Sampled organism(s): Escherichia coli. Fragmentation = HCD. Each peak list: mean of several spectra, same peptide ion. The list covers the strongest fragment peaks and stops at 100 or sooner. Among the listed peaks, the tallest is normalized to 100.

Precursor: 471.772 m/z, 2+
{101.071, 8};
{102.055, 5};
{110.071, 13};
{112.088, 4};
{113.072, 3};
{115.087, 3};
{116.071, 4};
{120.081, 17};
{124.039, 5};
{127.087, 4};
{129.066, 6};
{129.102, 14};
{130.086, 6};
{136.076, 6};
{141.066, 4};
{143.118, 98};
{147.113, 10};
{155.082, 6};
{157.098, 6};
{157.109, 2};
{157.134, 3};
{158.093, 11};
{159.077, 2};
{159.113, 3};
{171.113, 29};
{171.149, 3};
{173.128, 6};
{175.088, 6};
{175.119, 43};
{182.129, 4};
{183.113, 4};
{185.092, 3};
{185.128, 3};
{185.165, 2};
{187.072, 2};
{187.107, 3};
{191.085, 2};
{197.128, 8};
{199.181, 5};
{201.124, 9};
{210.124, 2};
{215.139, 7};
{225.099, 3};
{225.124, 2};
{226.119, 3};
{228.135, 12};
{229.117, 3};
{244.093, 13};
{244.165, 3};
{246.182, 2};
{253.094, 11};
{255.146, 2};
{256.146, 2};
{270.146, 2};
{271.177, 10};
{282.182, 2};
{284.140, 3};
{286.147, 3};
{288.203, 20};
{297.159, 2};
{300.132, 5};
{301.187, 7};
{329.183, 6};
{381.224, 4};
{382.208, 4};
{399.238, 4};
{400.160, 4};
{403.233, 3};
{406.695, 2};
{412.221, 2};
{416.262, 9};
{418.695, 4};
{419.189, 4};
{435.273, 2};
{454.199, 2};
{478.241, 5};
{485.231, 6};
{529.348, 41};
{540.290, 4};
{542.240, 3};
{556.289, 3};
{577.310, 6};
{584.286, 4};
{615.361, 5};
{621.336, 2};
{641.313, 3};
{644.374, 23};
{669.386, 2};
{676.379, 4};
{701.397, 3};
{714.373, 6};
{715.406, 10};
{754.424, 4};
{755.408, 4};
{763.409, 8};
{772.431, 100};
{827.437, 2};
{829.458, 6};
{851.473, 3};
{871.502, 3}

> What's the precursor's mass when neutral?
By the relation M = (m/z − 1.00728) × 2, M is 941.529 Da.

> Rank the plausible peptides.
* AVGADLQIR | 99%

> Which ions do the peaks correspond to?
{"772.431": "y_7", "143.118": "a_2", "175.119": "y_1", "529.348": "y_4", "171.113": "b_2", "644.374": "y_5", "288.203": "y_2", "129.102": "internal VG-CO", "244.093": "internal GAD", "228.135": "b_3", "158.093": "y_1-NH3", "271.177": "y_2-NH3", "715.406": "y_6", "201.124": "internal DL-CO", "416.262": "y_3", "101.071": "imm(Q)", "157.098": "internal VG", "129.066": "internal GA", "112.088": "imm(R-NH3)", "399.238": "y_3-NH3", "755.408": "y_7-NH3", "754.424": "y_7-H2O", "229.117": "internal DL", "871.502": "y_8", "159.077": "internal AD-CO", "157.109": "y_1-H2O", "187.072": "internal AD", "210.124": "b_3-H2O"}